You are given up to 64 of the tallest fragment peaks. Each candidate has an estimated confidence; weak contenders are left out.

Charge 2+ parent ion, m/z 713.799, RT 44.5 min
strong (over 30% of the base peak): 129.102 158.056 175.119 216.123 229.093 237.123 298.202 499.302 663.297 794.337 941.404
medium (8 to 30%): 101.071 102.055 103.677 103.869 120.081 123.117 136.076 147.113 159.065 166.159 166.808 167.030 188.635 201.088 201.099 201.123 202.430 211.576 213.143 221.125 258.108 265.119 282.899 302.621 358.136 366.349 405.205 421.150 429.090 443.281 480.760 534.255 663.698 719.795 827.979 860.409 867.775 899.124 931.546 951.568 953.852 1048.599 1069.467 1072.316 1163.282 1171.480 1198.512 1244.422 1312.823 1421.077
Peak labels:
175.119 y1
405.205 y3
534.255 y4
663.297 y5
794.337 y6
941.404 y7
1069.467 y8
1198.512 y9
158.056 b2
229.093 b3
358.136 b4
201.099 a3
258.108 GAE internal
101.071 imm Q
102.055 imm E
120.081 imm F
Sequence: [Carbamyl]-GGAEQFMEETER
Estimated confidence: 99%
Runners-up: none
Chemical formula: C57H87N17O24S | Theoretical neutral mass: 1425.5831 Da | Intensity explained: 39% | Bond coverage: 9 of 11 | Neutral mass: 1425.583 Da

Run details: Species: Homo sapiens. Proteins were subjected to digestion with trypsin. Which fragmentation method? HCD.